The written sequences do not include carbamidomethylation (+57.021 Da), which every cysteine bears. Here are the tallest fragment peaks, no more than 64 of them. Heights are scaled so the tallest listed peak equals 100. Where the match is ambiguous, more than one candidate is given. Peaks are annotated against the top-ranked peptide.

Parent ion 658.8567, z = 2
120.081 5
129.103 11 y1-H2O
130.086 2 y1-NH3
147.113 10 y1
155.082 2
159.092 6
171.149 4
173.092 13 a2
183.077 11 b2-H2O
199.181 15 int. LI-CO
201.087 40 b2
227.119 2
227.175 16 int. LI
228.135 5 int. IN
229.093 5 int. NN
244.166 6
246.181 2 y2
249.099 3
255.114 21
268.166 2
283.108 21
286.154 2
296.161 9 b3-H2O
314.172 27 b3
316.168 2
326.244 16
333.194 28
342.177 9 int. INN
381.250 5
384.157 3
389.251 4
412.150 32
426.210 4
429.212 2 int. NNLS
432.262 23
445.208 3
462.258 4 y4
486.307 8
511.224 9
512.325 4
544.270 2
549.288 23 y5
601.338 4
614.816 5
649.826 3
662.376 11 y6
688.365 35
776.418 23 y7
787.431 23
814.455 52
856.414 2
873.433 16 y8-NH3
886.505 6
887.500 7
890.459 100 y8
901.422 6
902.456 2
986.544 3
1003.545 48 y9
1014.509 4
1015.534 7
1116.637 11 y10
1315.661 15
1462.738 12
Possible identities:
- EALINNLSESVK | 99%
Monoisotopic mass: 1315.6983 Da; Cleavages seen: 9 of 11; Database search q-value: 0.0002; Residues whose order the peaks leave open: E1-A2, E9-S10

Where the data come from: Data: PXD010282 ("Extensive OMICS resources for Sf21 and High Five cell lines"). The study's record names Spodoptera frugiperda and Trichoplusia ni. Conditions of this sample: strain: High Five; material: cells; extract: tryptic peptides, high pH reversed-phase prefractionated; method: MaxQuant Andromeda peak list, HCD FTMS. The peptides result from digestion with trypsin. Fragments with a clear isotope pattern were recalculated as singly charged ions.